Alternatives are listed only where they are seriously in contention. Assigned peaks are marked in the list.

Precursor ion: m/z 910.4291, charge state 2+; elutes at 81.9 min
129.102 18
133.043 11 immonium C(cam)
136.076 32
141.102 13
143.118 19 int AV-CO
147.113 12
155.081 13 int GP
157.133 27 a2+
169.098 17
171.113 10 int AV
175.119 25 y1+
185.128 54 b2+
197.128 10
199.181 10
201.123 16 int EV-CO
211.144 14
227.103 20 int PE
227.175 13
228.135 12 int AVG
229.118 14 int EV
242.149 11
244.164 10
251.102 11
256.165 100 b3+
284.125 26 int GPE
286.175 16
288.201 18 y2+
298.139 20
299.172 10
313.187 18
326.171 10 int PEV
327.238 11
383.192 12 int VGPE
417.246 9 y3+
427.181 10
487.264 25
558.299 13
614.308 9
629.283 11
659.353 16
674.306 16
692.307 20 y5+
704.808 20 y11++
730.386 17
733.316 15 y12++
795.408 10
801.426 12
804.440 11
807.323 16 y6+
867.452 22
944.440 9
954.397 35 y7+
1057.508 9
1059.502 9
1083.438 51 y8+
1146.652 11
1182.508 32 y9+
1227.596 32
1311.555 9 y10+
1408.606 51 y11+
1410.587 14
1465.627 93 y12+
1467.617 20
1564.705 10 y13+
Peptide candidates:
1. ALAVGPEVEFDC(cam)DELR (confidence 0.99)
Precursor error: -1.2 ppm | Matched intensity: 59% | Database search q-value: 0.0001 | Stretches of unproven order: A1-L2, C12-D13

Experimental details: organism=Giardia lamblia ATCC 50803. The sample: material: trophozoite cells; medium: TYI-S-33; strain: WB-C6; genotype: parental, metronidazole sensitive. Digestion was done with trypsin. Mass spectrometer: Q Exactive Plus. Fragmentation method: HCD.